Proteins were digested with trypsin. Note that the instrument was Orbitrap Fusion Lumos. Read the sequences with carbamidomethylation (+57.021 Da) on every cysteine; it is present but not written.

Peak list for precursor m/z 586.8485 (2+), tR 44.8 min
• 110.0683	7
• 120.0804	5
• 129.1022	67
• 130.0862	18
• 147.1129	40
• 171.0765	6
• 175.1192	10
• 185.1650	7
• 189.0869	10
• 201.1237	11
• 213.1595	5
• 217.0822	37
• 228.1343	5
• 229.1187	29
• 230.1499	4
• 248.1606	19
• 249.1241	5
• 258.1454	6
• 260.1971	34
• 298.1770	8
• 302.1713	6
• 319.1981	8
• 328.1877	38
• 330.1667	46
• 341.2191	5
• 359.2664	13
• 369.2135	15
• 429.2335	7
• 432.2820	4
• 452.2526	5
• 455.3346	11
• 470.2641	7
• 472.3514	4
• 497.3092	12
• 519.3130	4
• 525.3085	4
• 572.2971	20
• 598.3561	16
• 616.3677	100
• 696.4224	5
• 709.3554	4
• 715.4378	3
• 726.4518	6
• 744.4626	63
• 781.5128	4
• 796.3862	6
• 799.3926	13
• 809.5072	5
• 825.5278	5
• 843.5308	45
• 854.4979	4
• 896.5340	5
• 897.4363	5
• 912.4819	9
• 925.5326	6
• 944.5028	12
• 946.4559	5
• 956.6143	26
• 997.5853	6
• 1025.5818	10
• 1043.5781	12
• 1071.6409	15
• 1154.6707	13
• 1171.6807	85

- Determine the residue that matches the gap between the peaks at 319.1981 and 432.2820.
  Taking the difference yields 113.0839, in agreement with leucine or isoleucine (L/I), residue mass 113.0841.

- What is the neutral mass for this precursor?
  Result 1171.682 Da; calc: (m/z − 1.00728) × 2.

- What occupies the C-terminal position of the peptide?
  Lysine (K).

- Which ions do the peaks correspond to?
  y1 +K	147.1129
y2 +T	248.1606
y3 +A	319.1981
y4 +L	432.2820
y5 +S	519.3130
y6 +P	616.3677
y7 +K	744.4626
y8 +V	843.5308
y9 +I	956.6143
y10 +D	1071.6409
b2 +TD	217.0822
b3 +I	330.1667
b4 +V	429.2335
b8	854.4979
b9 +A	925.5326
y1-H2O	129.1022
y1-NH3	130.0862
y2-H2O	230.1499
y6-H2O	598.3561
y7-H2O	726.4518
y8-H2O	825.5278
a2	189.0869
a3	302.1713
IV-CO internal	185.1650
SL internal	201.1237
IV internal	213.1595
DI internal	229.1187
PSL internal	298.1770
DIV internal	328.1877
PSLA internal	369.2135
PSLAT internal	470.2641

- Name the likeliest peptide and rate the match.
  TDIVKPSLATK
How sure: high
Probable co-eluting peptide: KVNDNVEIIK/2 at m/z 586.34, with y2 260.1971, y6 715.4378, b7 799.3926, b8 912.4819, y8 944.5028, y9 1043.5781